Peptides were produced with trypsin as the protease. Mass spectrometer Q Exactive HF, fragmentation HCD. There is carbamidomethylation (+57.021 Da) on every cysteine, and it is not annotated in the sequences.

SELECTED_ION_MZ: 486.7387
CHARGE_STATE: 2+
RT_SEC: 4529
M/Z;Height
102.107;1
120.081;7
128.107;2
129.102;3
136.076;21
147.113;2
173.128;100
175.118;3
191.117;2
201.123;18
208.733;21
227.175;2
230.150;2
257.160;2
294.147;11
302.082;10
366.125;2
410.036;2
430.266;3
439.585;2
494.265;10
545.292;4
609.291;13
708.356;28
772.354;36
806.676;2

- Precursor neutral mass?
  That works out to 971.463 Da: (m/z − 1.00728) × 2.

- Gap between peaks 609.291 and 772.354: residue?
  The spacing comes out at 163.063. That corresponds to tyrosine (Y), residue mass 163.063.

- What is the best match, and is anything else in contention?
  1. SLYDSLM[Oxidation]K - very high, 99%

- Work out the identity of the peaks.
  173.128 = a2, 772.354 = y6, 708.356 = y6-CH4SO, 136.076 = imm Y, 201.123 = b2, 609.291 = y5, 294.147 = y2, 494.265 = y4, 545.292 = y5-CH4SO, 430.266 = y4-CH4SO, 129.102 = y1-H2O, 230.150 = y2-CH4SO, 147.113 = y1

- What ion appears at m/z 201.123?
  Ion b2 is the peak at m/z 201.123: the first 2 residues (SL), charge 1+.